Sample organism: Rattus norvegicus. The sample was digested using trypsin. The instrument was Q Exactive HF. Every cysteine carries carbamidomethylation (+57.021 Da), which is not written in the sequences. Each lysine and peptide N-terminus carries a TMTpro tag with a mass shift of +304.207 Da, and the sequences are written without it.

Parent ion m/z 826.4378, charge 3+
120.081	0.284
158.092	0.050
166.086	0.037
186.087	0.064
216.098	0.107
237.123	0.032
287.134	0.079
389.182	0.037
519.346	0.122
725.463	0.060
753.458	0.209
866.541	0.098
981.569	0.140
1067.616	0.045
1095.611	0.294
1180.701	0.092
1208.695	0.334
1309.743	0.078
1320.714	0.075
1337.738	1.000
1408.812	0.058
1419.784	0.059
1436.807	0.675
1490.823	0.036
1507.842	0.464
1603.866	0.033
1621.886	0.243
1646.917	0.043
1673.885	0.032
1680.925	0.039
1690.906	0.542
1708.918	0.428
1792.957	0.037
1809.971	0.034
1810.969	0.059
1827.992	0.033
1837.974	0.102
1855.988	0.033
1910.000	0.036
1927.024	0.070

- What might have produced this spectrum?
  LTPHIDNLEVANSFAVTNAF 99%

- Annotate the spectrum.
  166.086 y1 +F | 237.123 y2 +A | 519.346 b2 +LT | 753.458 b4 +PH | 866.541 b5 +I | 981.569 b6 +D | 1095.611 b7 +N | 1208.695 b8 +L | 1337.738 b9 +E | 1436.807 b10 +V | 1507.842 b11 +A | 1621.886 b12 +N | 1708.918 b13 +S | 1855.988 b14 +F | 1927.024 b15 +A | 1320.714 b9-NH3 | 1419.784 b10-NH3 | 1490.823 b11-NH3 | 1603.866 b12-H2O | 1690.906 b13-H2O | 1837.974 b14-H2O | 1910.000 b15-NH3 | 725.463 a4 | 1067.616 a7 | 1180.701 a8 | 1309.743 a9 | 1408.812 a10 | 1680.925 a13 | 1827.992 a14 | 158.092 AN-CO internal | 186.087 AN internal | 216.098 TN internal | 287.134 TNA internal | 120.081 immonium F

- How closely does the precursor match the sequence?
  The m/z calculates to 826.4380, so the error is -0.3 ppm.